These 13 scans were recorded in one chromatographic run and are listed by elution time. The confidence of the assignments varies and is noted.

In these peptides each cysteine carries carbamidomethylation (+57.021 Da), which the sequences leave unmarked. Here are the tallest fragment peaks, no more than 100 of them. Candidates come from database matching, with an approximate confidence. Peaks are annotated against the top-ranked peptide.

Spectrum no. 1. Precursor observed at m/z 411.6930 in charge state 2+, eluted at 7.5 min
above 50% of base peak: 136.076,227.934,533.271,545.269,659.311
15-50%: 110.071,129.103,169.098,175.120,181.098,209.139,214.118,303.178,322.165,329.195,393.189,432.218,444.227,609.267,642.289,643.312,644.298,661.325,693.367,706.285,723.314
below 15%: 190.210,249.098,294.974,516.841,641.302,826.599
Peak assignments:
175.120,y1
393.189,y3
609.267,y5
723.314,y6
214.118,b2
329.195,y3-64
545.269,y5-64
659.311,y6-64
706.285,y6-17
Peptide call: VNTDAM[Oxidation]R (likely)

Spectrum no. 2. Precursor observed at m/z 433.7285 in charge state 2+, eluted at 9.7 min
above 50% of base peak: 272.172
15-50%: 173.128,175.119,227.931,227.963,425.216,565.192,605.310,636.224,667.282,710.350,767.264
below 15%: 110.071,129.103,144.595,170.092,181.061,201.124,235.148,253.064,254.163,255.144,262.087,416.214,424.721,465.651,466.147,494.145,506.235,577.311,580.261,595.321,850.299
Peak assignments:
175.119,y1
595.321,y5
710.350,y6
506.235,b4
605.310,b5
577.311,y5-18
424.721,precursor-18^2+
425.216,precursor-17^2+
Peptide call: RDAYVSR (very likely)

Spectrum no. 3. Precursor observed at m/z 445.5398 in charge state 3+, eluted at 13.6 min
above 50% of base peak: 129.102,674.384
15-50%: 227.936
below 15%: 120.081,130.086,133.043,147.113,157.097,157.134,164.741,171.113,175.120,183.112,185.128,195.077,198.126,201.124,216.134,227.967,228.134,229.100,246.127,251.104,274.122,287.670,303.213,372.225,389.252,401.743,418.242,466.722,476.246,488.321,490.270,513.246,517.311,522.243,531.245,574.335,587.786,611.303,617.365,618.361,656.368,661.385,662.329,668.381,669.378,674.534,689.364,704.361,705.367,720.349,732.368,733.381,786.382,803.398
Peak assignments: none
Peptide call: not identified

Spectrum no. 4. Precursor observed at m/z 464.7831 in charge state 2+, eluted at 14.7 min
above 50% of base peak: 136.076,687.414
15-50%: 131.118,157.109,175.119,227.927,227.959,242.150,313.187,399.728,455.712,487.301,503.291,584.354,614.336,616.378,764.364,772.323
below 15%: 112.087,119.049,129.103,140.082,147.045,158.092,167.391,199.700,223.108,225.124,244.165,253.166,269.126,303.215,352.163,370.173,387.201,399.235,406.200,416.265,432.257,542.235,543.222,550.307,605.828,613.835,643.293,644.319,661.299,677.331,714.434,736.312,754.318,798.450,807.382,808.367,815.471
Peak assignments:
175.119,y1
303.215,y2
432.257,y3
503.291,y4
616.378,y5
687.414,y6
815.471,y7
242.150,b2
313.187,b3
157.109,y1-18
158.092,y1-17
798.450,y7-17
399.235,y7-18^2+
399.728,y7-17^2+
225.124,b2-17
112.087,Imm-R-17
Peptide call: LQAIAEKR (near certain)

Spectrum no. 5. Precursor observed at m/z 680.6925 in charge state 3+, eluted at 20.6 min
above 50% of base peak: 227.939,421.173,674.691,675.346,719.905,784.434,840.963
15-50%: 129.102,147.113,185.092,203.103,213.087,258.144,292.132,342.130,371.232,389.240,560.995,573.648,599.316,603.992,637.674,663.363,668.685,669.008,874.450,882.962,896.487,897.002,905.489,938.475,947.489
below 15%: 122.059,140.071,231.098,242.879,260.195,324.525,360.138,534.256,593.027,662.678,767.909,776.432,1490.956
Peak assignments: none
Peptide call: none found

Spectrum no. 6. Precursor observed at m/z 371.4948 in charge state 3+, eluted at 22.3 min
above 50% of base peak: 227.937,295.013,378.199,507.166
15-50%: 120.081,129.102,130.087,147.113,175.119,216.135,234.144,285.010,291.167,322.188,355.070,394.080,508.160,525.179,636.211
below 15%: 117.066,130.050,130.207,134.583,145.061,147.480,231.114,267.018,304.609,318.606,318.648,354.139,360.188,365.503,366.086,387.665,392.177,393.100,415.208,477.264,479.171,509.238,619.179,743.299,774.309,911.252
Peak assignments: none
Peptide call: no confident match

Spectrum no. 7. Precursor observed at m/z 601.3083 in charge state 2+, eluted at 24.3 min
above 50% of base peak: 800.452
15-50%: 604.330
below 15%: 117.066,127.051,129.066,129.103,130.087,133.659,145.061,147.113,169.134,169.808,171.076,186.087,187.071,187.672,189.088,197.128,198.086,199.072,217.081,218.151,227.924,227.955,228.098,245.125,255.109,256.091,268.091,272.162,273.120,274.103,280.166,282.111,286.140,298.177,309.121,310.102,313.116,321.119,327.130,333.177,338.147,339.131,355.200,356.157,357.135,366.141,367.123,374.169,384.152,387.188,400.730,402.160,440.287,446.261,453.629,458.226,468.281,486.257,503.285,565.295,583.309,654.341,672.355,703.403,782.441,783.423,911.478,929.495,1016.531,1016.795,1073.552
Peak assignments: none
Peptide call: not identified

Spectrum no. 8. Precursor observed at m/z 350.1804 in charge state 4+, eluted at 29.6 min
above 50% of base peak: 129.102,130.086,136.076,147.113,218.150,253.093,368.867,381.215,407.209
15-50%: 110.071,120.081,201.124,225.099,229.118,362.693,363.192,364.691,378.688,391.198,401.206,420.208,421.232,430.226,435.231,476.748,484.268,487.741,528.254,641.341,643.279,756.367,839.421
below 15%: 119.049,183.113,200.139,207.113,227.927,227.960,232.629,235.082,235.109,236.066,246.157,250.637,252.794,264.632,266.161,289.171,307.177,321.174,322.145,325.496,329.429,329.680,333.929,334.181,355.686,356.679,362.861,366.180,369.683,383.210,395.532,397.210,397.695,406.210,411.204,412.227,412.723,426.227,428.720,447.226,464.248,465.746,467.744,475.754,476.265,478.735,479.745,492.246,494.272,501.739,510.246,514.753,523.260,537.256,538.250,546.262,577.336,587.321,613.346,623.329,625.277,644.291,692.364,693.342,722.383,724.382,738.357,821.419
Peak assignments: none
Peptide call: not identified

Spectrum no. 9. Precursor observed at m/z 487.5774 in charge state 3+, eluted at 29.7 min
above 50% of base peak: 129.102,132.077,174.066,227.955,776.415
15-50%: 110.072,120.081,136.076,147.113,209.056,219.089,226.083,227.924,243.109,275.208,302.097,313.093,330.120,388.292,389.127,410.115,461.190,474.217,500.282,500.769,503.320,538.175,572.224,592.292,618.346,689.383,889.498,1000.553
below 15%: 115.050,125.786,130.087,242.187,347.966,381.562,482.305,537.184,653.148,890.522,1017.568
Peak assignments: none
Peptide call: unassigned

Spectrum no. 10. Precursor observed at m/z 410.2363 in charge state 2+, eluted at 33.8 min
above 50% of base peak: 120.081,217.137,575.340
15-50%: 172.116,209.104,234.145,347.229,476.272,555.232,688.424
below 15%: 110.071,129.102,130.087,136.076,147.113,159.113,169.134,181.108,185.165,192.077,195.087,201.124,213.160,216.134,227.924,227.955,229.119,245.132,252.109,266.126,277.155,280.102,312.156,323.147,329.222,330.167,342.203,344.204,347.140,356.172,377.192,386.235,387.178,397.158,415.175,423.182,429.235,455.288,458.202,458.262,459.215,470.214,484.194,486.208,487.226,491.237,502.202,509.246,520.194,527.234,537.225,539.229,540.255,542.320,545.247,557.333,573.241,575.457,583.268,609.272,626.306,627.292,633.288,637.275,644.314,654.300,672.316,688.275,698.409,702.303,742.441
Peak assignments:
147.113,y1
234.145,y2
347.229,y3
476.272,y4
575.340,y5
688.424,y6
245.132,b2
344.204,b3
129.102,y1-18
130.087,y1-17
216.134,y2-18
329.222,y3-18
458.262,y4-18
557.333,y5-18
217.137,a2
185.165,internal LV-28
201.124,internal LS
213.160,internal LV
229.119,internal VE
312.156,internal ELS-18
330.167,internal ELS
342.203,internal LVE
429.235,internal VELS
455.288,internal LVEL
Peptide call: MLVELSK (very likely)

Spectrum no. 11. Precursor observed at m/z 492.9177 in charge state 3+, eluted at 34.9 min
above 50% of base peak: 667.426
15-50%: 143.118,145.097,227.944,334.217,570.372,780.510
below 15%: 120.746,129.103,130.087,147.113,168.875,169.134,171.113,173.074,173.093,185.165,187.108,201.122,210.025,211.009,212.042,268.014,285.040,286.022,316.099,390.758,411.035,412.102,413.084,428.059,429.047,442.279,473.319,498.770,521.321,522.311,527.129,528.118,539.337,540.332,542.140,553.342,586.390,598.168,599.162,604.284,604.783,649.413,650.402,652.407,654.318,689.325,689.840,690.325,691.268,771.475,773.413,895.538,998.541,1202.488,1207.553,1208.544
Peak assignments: none
Peptide call: none found

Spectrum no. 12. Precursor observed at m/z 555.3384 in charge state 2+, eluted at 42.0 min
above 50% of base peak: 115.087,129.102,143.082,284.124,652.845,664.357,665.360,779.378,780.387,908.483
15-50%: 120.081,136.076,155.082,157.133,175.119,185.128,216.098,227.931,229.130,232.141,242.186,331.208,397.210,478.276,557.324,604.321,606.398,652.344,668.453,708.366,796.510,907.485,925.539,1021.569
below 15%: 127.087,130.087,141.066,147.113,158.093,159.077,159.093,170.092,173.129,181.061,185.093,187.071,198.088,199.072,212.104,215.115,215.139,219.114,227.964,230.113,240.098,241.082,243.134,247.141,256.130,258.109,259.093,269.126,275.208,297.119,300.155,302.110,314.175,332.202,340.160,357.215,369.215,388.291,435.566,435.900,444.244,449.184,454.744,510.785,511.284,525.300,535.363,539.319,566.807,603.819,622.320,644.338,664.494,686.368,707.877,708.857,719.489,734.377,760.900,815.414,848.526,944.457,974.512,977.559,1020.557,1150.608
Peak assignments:
175.119,y1
668.453,y6
796.510,y7
925.539,y8
185.128,b2
314.175,b3
158.093,y1-17
157.133,a2
Peptide call: ALEQLPLAVR (toss-up)
Likely co-fragmented peptide: AASQPGELKDWFVGR (3+, m/z 554.29): b2 143.082, b3 230.113, y2 232.141, y3 331.208, y4 478.276, y5 664.357, y7 907.485

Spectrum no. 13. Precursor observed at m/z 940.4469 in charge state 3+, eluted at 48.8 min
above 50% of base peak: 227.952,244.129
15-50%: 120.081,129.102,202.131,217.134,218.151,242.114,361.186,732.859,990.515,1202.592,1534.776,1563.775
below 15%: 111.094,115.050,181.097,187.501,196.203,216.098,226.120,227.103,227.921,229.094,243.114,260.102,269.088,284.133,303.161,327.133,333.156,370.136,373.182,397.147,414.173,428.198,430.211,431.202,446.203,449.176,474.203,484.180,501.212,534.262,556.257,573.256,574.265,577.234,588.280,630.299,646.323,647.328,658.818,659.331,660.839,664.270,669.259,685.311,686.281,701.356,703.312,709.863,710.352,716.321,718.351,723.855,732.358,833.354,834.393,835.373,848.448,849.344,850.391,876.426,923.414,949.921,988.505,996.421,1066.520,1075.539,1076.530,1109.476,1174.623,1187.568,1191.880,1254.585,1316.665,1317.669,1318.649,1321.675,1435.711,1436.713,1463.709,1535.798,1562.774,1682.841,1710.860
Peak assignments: none
Peptide call: unassigned

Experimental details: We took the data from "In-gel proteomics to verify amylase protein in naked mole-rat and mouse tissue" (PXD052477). The study's record names Mus musculus and Heterocephalus glaber. Tissue homogenized in RIPA, SDS-PAGE, gel bands (22-65 kDa) excised, reduced, alkylated, trypsin digested, StageTip cleanup; nanoLC C18 on Orbitrap Exploris 480 with FAIMS (-40/-60 V), DDA top 12. Conditions of this sample: extract: in-gel tryptic digest. Digestion: trypsin. The fragmentation method was HCD, and the measurements were made on Orbitrap Exploris 480.